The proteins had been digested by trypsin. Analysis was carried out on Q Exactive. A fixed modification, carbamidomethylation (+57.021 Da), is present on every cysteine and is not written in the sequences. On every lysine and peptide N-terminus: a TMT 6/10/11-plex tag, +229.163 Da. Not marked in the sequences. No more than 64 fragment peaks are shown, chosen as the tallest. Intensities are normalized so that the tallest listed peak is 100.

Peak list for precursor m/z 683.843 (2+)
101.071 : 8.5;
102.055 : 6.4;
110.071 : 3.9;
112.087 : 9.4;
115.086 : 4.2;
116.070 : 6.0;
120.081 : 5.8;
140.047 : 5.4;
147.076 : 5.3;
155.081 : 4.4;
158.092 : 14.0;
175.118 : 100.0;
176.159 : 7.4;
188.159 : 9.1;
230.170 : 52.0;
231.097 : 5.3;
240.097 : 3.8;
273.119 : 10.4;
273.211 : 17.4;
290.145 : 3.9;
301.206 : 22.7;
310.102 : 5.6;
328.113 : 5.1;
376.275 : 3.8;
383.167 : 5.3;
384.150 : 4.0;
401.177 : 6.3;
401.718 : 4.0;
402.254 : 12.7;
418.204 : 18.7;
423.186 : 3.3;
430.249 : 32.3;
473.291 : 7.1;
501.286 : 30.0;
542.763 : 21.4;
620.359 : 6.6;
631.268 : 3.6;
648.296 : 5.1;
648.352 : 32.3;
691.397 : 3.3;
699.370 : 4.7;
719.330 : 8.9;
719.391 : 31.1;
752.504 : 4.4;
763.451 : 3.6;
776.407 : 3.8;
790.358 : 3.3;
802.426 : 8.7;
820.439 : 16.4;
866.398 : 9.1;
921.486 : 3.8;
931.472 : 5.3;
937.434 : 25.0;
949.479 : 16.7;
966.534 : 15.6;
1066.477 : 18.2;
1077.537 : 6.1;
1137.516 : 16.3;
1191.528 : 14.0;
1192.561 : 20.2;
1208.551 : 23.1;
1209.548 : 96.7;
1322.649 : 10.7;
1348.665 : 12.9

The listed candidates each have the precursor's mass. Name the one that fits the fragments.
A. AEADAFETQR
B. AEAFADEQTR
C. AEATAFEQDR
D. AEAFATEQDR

(D)
Count of matched b and y ions: 8 for A, 12 for B, 13 for C and 17 for D.

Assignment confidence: confident, 99%
Fragment annotation: y1 +R at 175.118; y2 +D at 290.145; y3 +Q at 418.204; y5 +TE at 648.296; y6 +A at 719.330; y7 +F at 866.398; y8 +A at 937.434; y9 +E at 1066.477; b1 +A at 301.206; b2 +E at 430.249; b3 +A at 501.286; b4 +F at 648.352; b5 +A at 719.391; b6 +T at 820.439; b7 +E at 949.479; b8 +Q at 1077.537; b9 +D at 1192.561; y1-NH3 at 158.092; y2-NH3 at 273.119; y3-NH3 at 401.177; y5-NH3 at 631.268; b6-H2O at 802.426; b7-H2O at 931.472; a1 at 273.211; a2 at 402.254; a3 at 473.291; a4 at 620.359; a5 at 691.397; a7 at 921.486; int. TE at 231.097; imm. Q at 101.071; imm. E at 102.055; imm. R-NH3 at 112.087; imm. F at 120.081; cleaved tag at 230.170